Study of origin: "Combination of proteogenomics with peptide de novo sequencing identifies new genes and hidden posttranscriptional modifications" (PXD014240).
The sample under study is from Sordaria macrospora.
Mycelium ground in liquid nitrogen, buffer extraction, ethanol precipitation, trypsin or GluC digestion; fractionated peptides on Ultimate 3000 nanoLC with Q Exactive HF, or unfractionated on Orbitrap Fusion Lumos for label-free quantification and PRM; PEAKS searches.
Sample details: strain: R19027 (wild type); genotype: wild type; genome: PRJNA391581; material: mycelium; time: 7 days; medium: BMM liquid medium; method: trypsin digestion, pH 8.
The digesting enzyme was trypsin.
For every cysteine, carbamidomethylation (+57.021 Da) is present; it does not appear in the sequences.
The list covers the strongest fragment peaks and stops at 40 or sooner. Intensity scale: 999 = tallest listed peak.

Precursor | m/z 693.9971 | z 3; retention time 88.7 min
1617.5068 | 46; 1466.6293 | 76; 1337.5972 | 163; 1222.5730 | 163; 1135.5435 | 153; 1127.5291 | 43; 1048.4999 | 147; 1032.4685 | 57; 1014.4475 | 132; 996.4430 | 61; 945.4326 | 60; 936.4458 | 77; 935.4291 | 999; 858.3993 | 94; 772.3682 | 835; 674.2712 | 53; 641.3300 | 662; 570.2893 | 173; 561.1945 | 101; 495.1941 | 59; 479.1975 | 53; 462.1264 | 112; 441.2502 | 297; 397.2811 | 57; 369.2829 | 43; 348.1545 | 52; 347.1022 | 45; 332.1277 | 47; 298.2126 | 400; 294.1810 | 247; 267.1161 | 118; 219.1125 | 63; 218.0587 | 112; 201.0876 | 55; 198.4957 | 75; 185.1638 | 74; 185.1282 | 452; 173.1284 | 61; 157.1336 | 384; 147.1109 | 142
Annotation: 147.1109 is y1, 294.1810 is y2, 441.2502 is y3, 570.2893 is y4, 641.3300 is y5, 772.3682 is y6, 935.4291 is y7, 1048.4999 is y8, 1135.5435 is y9, 1222.5730 is y10, 1337.5972 is y11, 1466.6293 is y12, 185.1282 is b2, 298.2126 is b3, 397.2811 is b4, 858.3993 is b8, 945.4326 is b9, 1032.4685 is b10, 996.4430 is y17-NH3^2, 1014.4475 is b10-H2O, 1127.5291 is b11-H2O, 157.1336 is a2, 369.2829 is a4, 201.0876 is internal AE, 218.0587 is internal GC, 332.1277 is internal MAE, 347.1022 is internal GCE, 348.1545 is internal AEF, 462.1264 is internal GCED, 479.1975 is internal MAEF
Interpretation: AIIVGCEDSSLYMAEFFK [almost certain]
Modifications: only the fixed ones | Molecular formula: C94H142N20O29S2 | Intensity explained: 90% | Backbone bonds with an ion: 15 of 17 | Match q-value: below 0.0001 | From protein: Pre-rRNA-processing protein IPI3 (SMACR_01251, A0A8S8ZHH3) | Protein's organism: Sordaria macrospora | Residues whose order the peaks leave open: A1-I2, G5-C6